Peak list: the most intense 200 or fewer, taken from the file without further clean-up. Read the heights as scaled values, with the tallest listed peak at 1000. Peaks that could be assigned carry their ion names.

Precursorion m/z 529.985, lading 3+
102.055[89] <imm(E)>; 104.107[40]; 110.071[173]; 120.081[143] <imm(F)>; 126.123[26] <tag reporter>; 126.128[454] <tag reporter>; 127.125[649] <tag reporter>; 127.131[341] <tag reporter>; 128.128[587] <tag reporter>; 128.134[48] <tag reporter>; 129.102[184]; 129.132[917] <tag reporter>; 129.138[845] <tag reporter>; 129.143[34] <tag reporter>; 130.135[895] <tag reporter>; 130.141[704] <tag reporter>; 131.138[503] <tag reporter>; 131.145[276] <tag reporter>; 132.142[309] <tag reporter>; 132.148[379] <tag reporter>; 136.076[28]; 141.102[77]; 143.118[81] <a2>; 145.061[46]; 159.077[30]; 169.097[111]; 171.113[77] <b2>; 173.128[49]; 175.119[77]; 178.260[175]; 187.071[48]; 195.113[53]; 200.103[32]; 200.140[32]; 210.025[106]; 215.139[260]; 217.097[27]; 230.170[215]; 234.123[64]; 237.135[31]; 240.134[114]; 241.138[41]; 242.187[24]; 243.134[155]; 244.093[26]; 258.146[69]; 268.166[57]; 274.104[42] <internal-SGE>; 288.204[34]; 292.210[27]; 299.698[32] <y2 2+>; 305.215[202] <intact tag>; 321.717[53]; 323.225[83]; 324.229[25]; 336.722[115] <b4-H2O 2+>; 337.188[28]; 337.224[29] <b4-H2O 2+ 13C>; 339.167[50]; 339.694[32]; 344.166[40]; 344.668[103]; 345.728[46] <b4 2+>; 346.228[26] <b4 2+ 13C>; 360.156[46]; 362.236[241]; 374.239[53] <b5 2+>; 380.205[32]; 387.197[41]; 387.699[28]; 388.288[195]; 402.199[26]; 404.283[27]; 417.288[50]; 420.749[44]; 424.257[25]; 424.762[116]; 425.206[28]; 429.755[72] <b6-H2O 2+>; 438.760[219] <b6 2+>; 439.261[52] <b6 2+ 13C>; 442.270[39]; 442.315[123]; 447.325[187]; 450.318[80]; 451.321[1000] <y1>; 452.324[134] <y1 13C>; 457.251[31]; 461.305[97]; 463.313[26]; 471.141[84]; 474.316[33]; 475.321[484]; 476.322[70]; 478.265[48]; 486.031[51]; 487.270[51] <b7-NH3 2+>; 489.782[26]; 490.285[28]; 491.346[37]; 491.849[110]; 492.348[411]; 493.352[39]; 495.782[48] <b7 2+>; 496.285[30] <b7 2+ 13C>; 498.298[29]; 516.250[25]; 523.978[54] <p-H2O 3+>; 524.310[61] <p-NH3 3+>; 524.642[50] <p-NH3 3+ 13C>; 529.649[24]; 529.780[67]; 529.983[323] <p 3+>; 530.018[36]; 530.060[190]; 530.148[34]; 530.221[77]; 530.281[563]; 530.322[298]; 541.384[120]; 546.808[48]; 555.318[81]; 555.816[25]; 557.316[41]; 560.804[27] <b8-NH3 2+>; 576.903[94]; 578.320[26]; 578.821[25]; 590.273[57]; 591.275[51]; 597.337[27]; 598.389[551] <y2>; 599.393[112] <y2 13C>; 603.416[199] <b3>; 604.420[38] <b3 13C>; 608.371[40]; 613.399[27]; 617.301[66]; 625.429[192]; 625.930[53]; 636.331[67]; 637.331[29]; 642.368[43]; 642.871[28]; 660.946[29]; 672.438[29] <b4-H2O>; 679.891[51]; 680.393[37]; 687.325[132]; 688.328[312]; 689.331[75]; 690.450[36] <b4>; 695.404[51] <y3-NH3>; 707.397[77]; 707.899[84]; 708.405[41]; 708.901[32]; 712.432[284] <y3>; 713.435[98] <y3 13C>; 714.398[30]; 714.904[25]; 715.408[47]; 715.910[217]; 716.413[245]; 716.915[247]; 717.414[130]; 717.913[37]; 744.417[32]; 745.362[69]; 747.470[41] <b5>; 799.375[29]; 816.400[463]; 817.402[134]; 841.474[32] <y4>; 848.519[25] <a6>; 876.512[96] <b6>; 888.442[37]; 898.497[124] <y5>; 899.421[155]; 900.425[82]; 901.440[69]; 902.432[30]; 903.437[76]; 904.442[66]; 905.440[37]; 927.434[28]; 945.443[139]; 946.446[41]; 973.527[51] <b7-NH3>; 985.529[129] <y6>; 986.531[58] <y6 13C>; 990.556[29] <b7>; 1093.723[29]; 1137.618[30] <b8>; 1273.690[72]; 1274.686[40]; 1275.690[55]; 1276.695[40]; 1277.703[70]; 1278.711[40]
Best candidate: GLK[TMTpro]SGENFK[TMTpro]
Conf.: confident
Mods: a TMTpro tag on K3 and a TMTpro tag on K9
Elemental formula: C59[13C]14H120N14[15N]4O20
Monoisotopic mass: 1586.9277 Da
Share of listed intensity explained: 50%
Bonds covered: 7 of 8
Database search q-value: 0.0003
Organism: Mus musculus
Precursor neutral mass: 1586.933 Da
Order not fixed by the main ion series: G1-L2

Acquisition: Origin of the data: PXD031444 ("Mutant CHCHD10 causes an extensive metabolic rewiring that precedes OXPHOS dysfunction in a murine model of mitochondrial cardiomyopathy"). The sample derives from Mus musculus. Experimental condition: material: heart. Peptides were produced with trypsin as the protease. Mass spectrometer Orbitrap Fusion Lumos, fragmentation HCD.